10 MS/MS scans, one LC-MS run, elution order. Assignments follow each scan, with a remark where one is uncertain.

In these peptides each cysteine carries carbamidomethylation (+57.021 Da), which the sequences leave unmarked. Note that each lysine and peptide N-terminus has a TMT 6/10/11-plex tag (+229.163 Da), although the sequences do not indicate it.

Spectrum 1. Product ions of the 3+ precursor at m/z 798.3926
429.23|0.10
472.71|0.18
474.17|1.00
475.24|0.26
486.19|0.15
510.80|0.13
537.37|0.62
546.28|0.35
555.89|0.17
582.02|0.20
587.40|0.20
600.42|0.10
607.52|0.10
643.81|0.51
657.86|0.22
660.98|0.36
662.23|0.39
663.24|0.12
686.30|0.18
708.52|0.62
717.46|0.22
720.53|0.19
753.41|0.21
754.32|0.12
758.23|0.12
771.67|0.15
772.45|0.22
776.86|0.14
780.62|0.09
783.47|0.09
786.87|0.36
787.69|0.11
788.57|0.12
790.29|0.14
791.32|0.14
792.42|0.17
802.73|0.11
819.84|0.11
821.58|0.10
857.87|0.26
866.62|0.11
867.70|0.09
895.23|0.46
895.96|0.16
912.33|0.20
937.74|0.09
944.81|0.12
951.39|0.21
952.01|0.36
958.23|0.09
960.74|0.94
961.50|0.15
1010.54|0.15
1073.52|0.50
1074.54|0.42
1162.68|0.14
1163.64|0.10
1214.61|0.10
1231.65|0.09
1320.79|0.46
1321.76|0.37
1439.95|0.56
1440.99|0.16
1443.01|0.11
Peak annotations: 474.17 y(4), 662.23 y(6) +GM, 790.29 y(7) +Q, 1073.52 y(10) +P[Oxidation]GL, 537.37 y(10)^2, 1231.65 y(12) +GT, 429.23 b(3) +GAA, 486.19 b(4) +G, 753.41 b(7) +PP[Oxidation]G, 1162.68 b(12), 582.02 b(12)^2, 1320.79 b(14) +GT, 660.98 b(14)^2, 717.46 b(15)^2 +P[Oxidation], 802.73 b(17)^2 +GL, 866.62 b(18)^2 +Q, 895.23 b(19)^2 +G, 960.74 b(20)^2 +M, 708.52 b(15)-H2O^2, 772.45 y(16)^2 or y(7)-H2O, 792.42 precursor-H2O^3, 475.24 y(4)+i, 663.24 y(6)+i, 754.32 b(7)+i, 1074.54 y(10)+i, 1163.64 b(12)+i, 1321.76 b(14)+i
Plausible peptides:
  GAAGPP[Oxidation]GPP[Oxidation]GAAGTP[Oxidation]GLQGMP[Oxidation]GER 35%
  something else 65%

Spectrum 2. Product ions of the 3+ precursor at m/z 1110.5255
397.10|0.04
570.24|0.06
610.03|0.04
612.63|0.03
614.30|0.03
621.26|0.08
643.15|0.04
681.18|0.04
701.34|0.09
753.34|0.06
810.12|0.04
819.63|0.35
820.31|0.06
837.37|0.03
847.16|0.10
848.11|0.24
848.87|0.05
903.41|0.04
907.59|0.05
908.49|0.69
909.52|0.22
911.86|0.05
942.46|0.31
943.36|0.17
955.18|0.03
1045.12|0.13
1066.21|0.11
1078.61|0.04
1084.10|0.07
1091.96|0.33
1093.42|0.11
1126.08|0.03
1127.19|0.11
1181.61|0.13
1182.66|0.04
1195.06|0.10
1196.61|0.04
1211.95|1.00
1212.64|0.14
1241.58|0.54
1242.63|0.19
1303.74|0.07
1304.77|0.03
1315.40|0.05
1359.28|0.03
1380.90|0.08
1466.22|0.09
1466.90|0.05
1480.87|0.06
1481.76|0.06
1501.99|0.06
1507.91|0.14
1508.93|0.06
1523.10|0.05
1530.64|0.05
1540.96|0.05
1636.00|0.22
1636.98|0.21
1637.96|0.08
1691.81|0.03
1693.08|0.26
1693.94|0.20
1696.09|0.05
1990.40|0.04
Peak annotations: 614.30 y(6), 701.34 y(7) +S, 942.46 y(10) +P[Oxidation]GA, 1241.58 y(13) +P[Oxidation]GE, 621.26 y(13)^2, 819.63 y(17)^2, 848.11 y(18)^2 +G, 911.86 y(19)^2 +Q, 1211.95 y(25)^2, 1380.90 y(29)^2, 570.24 b(4), 837.37 b(7) +P[Oxidation]PG, 908.49 b(8) +A, 1078.61 b(10) +P[Oxidation]G, 1303.74 b(12) +PQ, 1507.91 b(14) +GF, 1636.00 b(15) +Q, 847.16 b(16)^2 +G, 1045.12 b(20)^2, 1195.06 b(23)^2 +P[Oxidation]GE, 909.52 b(8)+i, 943.36 y(10)+i, 1242.63 y(13)+i, 1304.77 b(12)+i, 1508.93 b(14)+i, 1636.98 b(15)+i
Plausible peptides:
  GLP[Oxidation]GP[Oxidation]PGAP[Oxidation]GPQGFQGPP[Oxidation]GEP[Oxidation]GEP[Oxidation]GASGPMGPR 40%
  something else 60%

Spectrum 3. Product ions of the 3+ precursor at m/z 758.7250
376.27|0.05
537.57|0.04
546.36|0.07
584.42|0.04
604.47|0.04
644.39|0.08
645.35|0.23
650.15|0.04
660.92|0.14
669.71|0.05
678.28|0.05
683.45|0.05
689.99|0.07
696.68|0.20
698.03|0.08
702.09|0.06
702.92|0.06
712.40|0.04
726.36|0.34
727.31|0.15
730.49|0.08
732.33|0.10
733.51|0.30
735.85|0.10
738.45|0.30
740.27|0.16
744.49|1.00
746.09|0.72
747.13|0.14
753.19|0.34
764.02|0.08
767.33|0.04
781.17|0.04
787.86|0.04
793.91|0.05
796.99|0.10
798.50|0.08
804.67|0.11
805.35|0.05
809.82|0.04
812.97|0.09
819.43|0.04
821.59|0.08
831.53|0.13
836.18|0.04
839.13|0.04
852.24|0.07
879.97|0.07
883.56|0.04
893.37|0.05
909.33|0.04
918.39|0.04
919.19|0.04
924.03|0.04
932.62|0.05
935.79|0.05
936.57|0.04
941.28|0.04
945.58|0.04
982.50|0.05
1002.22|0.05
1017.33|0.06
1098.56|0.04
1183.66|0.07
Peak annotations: 726.36 y(6), 883.56 y(7) +R[Deamidated], 546.36 y(9)^2 +HA, 678.28 b(4), 1183.66 b(9), 696.68 b(11)^2 +HA, 945.58 b(15)^2, 1002.22 b(16)^2 +L, 727.31 y(6)+i
Plausible peptides:
  YLATASTMDHAR[Deamidated]HGFLPR 85%
  something else 15%
Modifications: citrullination on R12; Theoretical neutral mass: 2273.1578 Da; Matched intensity: 15%; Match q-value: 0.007; Source protein: Myelin basic protein (MBP, P02686); Position in protein: 148-165; Taxon: Homo sapiens

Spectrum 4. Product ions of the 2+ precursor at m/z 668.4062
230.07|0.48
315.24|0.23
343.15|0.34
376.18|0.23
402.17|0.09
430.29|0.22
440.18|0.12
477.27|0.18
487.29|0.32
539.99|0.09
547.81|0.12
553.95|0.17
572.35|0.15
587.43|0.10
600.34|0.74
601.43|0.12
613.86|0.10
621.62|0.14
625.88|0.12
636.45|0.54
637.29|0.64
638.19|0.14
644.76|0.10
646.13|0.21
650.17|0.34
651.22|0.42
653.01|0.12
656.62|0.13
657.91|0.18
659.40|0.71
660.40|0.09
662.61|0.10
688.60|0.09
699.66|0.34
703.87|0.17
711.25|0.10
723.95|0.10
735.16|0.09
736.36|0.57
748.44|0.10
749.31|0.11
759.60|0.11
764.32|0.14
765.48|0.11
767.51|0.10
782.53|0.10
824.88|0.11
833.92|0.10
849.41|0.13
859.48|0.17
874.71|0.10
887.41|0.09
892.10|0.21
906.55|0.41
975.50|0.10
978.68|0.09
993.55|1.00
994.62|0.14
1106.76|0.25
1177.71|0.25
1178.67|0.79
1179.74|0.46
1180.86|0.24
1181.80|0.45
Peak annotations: 376.18 y(1) +K, 477.27 y(2) +T, 637.29 y(3) +C, 736.36 y(4) +V, 849.41 y(5) +I, 906.55 y(6) +G, 993.55 y(7) +S, 343.15 b(1) +L, 430.29 b(2) +S, 487.29 b(3) +G, 600.34 b(4) +I, 859.48 b(6) +VC, 975.50 y(7)-H2O, 315.24 a(1), 402.17 a(2), 572.35 a(4), 659.40 precursor-H2O^2, 601.43 b(4)+i, 638.19 y(3)+i, 994.62 y(7)+i
Plausible peptides:
  LSGIVCTK 99%
Modifications: only the fixed ones; Theoretical neutral mass: 1334.7998 Da; Matched intensity: 44%; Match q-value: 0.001; Source protein: Fibrillin-1 (FBN1, P35555); Position in protein: 199-206; Taxon: Homo sapiens; Cleavage: one end was not made by the enzyme

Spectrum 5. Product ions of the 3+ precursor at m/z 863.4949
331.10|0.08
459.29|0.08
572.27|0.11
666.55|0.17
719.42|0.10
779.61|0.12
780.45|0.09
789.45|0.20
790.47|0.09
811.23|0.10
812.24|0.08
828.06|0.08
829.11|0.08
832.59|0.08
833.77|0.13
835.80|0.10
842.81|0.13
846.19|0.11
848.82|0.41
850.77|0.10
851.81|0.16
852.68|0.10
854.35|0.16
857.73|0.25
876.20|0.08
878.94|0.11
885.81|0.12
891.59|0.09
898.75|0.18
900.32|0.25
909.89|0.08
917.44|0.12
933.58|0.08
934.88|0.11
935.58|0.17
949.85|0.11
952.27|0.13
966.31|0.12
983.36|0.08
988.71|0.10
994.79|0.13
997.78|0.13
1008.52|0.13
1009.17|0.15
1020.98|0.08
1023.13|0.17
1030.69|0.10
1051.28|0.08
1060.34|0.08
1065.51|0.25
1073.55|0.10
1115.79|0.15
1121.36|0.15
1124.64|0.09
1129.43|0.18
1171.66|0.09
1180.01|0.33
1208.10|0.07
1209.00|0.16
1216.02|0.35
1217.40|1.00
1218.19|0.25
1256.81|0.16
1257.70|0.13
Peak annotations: 789.45 y(5), 917.44 y(6) +Q, 1030.69 y(7) +I, 1256.81 y(9) +PE, 828.06 y(12)^2 +NQR, 878.94 y(13)^2 +T, 934.88 y(14)^2 +L, 1008.52 y(15)^2 +F, 1065.51 y(16)^2 +L, 1129.43 y(17)^2 +Q, 331.10 b(1) +T, 459.29 b(2) +Q, 572.27 b(3) +L, 719.42 b(4) +F, 832.59 b(5) +L, 933.58 b(6) +T, 666.55 b(9)^2 +NQR, 779.61 b(11)^2 +PE, 790.47 y(5)+i, 1257.70 y(9)+i
Plausible peptides:
  TQLFLTNQRPEIQPTTNK with an M+1 precursor 98%
Modifications: only the fixed ones; Theoretical neutral mass: 2586.4535 Da; Matched intensity: 26%; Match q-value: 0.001; Source protein: Zinc finger protein ZFPM2 (ZFPM2, Q8WW38); Position in protein: 445-462; Taxon: Homo sapiens

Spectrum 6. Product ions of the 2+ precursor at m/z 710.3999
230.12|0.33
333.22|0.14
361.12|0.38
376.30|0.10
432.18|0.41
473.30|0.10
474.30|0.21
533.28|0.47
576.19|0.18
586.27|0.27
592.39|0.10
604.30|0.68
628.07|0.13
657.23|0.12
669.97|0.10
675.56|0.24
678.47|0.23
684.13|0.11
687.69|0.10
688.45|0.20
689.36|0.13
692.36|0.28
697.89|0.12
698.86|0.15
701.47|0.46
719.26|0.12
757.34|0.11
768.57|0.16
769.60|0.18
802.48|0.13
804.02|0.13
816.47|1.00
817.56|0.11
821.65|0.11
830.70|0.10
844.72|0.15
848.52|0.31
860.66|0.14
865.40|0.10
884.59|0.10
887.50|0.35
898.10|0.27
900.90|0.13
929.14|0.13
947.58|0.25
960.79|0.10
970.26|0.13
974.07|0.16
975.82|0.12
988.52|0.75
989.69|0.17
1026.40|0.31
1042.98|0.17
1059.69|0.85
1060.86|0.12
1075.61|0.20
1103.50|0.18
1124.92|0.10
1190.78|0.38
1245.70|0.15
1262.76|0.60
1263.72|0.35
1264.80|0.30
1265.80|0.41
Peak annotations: 473.30 y(4), 816.47 y(7) +PFV, 887.50 y(8) +A, 988.52 y(9) +T, 1059.69 y(10) +A, 361.12 b(1) +M, 432.18 b(2) +A, 533.28 b(3) +T, 604.30 b(4) +A, 848.52 b(6) +PF, 947.58 b(7) +V, 1075.61 b(8) +Q, 1245.70 b(10) +IG, 586.27 b(4)-H2O, 333.22 a(1), 817.56 y(7)+i, 989.69 y(9)+i, 1060.86 y(10)+i
Plausible peptides:
  MATAPFVQIGR 99%
Modifications: only the fixed ones; Theoretical neutral mass: 1418.7907 Da; Matched intensity: 44%; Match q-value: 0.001; Source protein: Transmembrane protein 43 (TMEM43, Q9BTV4); Position in protein: 179-189; Taxon: Homo sapiens; Cleavage: one end was not made by the enzyme

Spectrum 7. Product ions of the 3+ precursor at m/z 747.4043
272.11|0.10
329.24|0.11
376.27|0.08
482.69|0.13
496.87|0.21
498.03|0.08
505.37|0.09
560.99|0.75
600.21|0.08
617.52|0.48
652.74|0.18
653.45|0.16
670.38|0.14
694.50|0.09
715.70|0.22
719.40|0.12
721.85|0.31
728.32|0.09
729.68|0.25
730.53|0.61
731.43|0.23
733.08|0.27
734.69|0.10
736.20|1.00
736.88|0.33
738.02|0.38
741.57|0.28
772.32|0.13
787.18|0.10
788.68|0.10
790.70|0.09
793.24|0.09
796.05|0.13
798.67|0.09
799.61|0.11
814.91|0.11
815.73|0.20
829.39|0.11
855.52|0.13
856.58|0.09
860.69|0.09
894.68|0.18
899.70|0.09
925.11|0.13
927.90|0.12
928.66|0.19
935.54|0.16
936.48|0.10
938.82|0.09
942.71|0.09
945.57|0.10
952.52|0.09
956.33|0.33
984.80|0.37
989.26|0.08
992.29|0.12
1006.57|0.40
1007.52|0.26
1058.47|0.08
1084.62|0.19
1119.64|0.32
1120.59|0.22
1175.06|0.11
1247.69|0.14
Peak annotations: 272.11 y(2) +PR, 772.32 y(6), 935.54 y(7) +Y, 1006.57 y(8) +A, 1119.64 y(9) +I, 1247.69 y(10) +Q, 721.85 y(12)^2 +GH, 956.33 y(17)^2, 329.24 b(1) +V, 798.67 b(6), 855.52 b(7) +G, 496.87 b(8)^2 +H, 560.99 b(9)^2 +Q, 617.52 b(10)^2 +I, 734.69 b(12)^2 +AY, 814.91 b(13)^2 +C, 927.90 b(15)^2 +NL, 984.80 b(16)^2 +L, 936.48 y(7)+i, 1007.52 y(8)+i
Plausible peptides:
  VPGPAFGHQIAYCNLLPR with an M+1 precursor 99%
Modifications: only the fixed ones; Theoretical neutral mass: 2238.1935 Da; Matched intensity: 38%; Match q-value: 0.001; Source protein: Plexin-D1 (PLXND1, Q9Y4D7); Position in protein: 649-666; Taxon: Homo sapiens

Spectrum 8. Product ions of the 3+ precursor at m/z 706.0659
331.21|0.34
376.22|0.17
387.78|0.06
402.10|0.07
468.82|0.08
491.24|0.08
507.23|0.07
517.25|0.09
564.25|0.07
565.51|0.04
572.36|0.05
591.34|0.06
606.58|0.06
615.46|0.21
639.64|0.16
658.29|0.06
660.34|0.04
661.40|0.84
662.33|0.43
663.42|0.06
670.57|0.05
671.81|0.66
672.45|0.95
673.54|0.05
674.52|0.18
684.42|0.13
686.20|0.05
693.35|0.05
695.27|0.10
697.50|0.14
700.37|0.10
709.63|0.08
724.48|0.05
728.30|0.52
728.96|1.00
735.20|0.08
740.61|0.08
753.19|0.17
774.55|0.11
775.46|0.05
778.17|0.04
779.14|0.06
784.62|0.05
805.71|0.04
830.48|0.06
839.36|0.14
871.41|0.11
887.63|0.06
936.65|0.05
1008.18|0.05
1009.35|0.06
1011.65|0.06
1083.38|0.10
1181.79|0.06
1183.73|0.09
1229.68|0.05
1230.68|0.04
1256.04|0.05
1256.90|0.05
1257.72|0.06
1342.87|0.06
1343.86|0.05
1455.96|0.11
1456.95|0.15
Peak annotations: 376.22 y(1) +K, 507.23 y(2) +M, 564.25 y(3) +G, 661.40 y(4) +P, 331.21 y(4)^2, 774.55 y(5) +L, 387.78 y(5)^2, 887.63 y(6) +I, 639.64 y(10)^2, 724.48 y(12)^2 +P[Oxidation]G, 402.10 b(2) +GD, 572.36 b(4) +P[Oxidation]G, 839.36 b(7) +PP[Oxidation]G, 468.82 b(8)^2 +P, 517.25 b(9)^2 +P, 1229.68 b(11) +PV, 615.46 b(11)^2, 1342.87 b(12) +I, 671.81 b(12)^2, 1455.96 b(13) +L, 728.30 b(13)^2, 805.71 b(15)^2 +PG, 871.41 b(16)^2 +M, 700.37 precursor-H2O^3, 662.33 y(4)+i, 775.46 y(5)+i, 1230.68 b(11)+i, 1343.86 b(12)+i
Plausible peptides:
  GDP[Oxidation]GPP[Oxidation]GPPPVILPGMK 70%
  something else 30%

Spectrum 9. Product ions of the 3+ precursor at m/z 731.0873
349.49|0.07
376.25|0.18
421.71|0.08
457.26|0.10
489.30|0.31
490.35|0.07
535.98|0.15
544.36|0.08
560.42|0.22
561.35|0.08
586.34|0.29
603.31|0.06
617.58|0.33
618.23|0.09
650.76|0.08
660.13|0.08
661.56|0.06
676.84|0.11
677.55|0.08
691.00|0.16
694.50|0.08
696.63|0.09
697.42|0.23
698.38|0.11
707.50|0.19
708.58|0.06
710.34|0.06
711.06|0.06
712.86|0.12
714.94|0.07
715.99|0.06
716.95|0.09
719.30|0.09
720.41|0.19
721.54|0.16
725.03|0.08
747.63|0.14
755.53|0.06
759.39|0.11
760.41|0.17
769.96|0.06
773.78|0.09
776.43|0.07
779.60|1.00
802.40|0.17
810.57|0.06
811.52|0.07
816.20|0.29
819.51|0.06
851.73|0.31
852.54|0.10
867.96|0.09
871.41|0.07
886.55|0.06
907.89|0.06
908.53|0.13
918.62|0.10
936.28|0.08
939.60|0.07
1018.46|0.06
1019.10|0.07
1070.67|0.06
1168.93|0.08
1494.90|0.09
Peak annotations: 376.25 y(1) +K, 489.30 y(2) +I, 560.42 y(3) +A, 697.42 y(4) +H, 349.49 y(4)^2, 810.57 y(5) +L, 710.34 y(10)^2, 421.71 b(5)^2, 1070.67 b(7) +VE, 535.98 b(7)^2, 617.58 b(8)^2 +Y, 691.00 b(9)^2 +F, 747.63 b(10)^2 +L, 816.20 b(11)^2 +H, 851.73 b(12)^2 +A, 907.89 b(13)^2 +I, 939.60 y(6)-H2O, 769.96 y(11)-H2O^2, 725.03 precursor-H2O^3, 490.35 y(2)+i, 561.35 y(3)+i, 698.38 y(4)+i
Plausible peptides:
  LYQHAVEYFLHAIK with an M+1 precursor 99%
Modifications: only the fixed ones; Theoretical neutral mass: 2189.2403 Da; Matched intensity: 39%; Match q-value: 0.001; Source protein: Vacuolar protein sorting-associated protein 4A (VPS4A, Q9UN37); Position in protein: 31-44; Taxon: Homo sapiens

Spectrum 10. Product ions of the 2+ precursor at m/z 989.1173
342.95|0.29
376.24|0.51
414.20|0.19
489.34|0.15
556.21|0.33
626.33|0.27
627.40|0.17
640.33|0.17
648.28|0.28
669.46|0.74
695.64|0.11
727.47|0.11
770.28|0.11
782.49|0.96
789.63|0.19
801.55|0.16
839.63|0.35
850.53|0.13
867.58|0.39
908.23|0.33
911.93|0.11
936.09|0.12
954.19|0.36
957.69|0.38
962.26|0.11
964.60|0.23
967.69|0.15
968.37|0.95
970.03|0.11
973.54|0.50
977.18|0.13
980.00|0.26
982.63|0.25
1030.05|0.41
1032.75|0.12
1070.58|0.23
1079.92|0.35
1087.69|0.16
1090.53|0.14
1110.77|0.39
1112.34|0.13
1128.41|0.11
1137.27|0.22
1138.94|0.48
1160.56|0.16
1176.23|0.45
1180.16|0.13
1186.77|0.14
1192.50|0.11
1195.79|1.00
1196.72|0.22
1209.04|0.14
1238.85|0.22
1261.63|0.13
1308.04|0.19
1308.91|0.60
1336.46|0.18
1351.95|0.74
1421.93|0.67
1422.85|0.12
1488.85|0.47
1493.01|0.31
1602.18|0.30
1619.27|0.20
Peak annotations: 376.24 y(1) +K, 489.34 y(2) +I, 626.33 y(3) +H, 867.58 y(5) +QI, 982.63 y(6) +D, 1138.94 y(8) +GV, 1195.79 y(9) +G, 1308.91 y(10) +L, 1421.93 y(11) +I, 1493.01 y(12) +A, 414.20 b(2) +LA, 556.21 b(4) +AA, 669.46 b(5) +I, 839.63 b(7) +LG, 1110.77 b(10) +GVD, 1238.85 b(11) +Q, 1351.95 b(12) +I, 1488.85 b(13) +H, 1602.18 b(14) +I, 801.55 b(14)^2, 850.53 y(5)-NH3, 964.60 y(6)-H2O, 967.69 a(9), 782.49 b(6) or y(13)^2, 980.00 precursor-H2O^2, 1196.72 y(9)+i, 1422.85 y(11)+i
Plausible peptides:
  LAAAILGGVDQIHIK 99%
Modifications: only the fixed ones; Theoretical neutral mass: 1976.2188 Da; Matched intensity: 56%; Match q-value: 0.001

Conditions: Sample from Homo sapiens. The peptides come from proteins digested with trypsin. Run on Orbitrap Fusion, fragmented with CID. Expect fragment mass errors of up to 0.5 m/z.